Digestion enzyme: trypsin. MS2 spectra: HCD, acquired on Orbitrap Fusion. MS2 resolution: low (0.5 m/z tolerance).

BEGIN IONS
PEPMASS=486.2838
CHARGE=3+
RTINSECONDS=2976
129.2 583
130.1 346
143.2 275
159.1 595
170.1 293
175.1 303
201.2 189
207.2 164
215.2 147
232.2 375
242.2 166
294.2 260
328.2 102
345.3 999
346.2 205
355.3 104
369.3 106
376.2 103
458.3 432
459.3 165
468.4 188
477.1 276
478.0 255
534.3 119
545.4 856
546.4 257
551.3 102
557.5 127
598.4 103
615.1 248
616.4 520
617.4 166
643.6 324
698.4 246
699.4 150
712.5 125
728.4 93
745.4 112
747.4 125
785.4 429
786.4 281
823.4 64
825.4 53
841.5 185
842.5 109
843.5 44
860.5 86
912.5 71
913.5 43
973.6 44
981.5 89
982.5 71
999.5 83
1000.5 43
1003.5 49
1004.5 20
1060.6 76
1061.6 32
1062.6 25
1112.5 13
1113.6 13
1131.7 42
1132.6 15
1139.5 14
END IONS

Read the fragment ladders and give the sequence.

With a charge of 3+, the precursor at m/z 486.2838 amounts to 1455.830 Da as a neutral molecule.

y-ion series, C-terminus onward, starting at 19.018 (water plus a proton):
y1 175.1: +156.1 = R
y2 232.2: +57.1 = G
y3 345.3: +113.1 = L/I
y4 458.3: +113.0 = L/I
y5 545.4: +87.1 = S
y6 616.4: +71.0 = A
y7 745.4: +129.0 = E
y9 1003.5: +258.1 = a gap consistent with E + E
MH+ exceeds the last y ion by 453.3, corresponding to a gap of unknown composition

Take a proton (1.007) as the start and read the b series from the N-terminus:
b2 242.2: +241.2 = a gap (could be K/Q + L/I, in either order)
b3 355.3: +113.1 = L/I
b 712.5: +357.2 = a gap of unknown composition
b 841.5: +129.0 = E
b 912.5: +71.0 = A
b 999.5: +87.0 = S

The complement of y 1003.5 lies 99.0 from b 355.3: V

Result: [241.2]LV[258.1]EASLLGR, incomplete where a mass is shown. Each L may be isoleucine.

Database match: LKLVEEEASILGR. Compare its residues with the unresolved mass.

Gap 241.2 -> LK (241.179)
Gap 258.1 -> EE (258.085)
Peptide mass: 1455.830 Da (calculated).

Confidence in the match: 0.99
Peak assignments: 345.3 -> y3, 545.4 -> y5, 616.4 -> y6, 458.3 -> y4, 232.2 -> y2, 175.1 -> y1, 546.4 -> y5 13C, 841.5 -> b7, 242.2 -> b2, 617.4 -> y6 13C, 459.3 -> y4 13C, 215.2 -> y2-NH3, 712.5 -> b6, 745.4 -> y7, 842.5 -> b7 13C, 355.3 -> b3, 598.4 -> y6-H2O, 728.4 -> y7-NH3, 981.5 -> b9-H2O, 999.5 -> b9, 912.5 -> b8, 823.4 -> b7-H2O, 1003.5 -> y9, 913.5 -> b8 13C, 1000.5 -> b9 13C, 1004.5 -> y9 13C